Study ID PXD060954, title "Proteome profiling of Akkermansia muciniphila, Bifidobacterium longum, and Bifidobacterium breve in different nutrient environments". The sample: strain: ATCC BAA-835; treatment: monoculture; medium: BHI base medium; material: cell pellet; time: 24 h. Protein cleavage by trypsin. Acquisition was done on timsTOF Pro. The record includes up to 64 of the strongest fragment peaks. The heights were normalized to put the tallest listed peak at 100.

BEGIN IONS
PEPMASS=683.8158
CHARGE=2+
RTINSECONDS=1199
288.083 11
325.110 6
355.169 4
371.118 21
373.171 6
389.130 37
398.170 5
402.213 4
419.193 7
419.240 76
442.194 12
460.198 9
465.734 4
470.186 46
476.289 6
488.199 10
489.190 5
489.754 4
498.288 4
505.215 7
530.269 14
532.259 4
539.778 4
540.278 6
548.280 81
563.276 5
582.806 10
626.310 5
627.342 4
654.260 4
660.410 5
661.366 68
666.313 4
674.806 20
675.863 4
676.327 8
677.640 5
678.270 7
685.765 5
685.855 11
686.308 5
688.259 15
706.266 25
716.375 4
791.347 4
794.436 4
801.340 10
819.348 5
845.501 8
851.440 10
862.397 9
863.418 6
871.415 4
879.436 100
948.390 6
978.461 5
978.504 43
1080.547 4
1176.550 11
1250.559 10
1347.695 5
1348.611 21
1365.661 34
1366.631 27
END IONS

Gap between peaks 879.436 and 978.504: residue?
The step is 99.068; valine (V) has residue mass 99.068 and matches it.

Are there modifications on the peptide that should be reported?
Yes; dioxidation on W6.

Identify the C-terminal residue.
Residue: arginine (R).

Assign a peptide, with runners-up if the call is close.
- DGDTVW[Dioxidation]IEPFR (0.90)

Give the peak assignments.
ion	m/z
b3	288.083
b4-H2O	371.118
GDTV internal	373.171
b4	389.130
y3-NH3	402.213
TVW[Dioxidation] internal	419.193
y3	419.240
b5-H2O	470.186
b5	488.199
y7^2	489.754
y4-H2O	530.269
y8^2	540.278
y4	548.280
y5	661.366
prec-H2O^2	674.806
a6	678.270
b6-H2O	688.259
b6	706.266
b7-H2O	801.340
b7	819.348
y6	879.436
b8	948.390
y7	978.504
prec	1366.631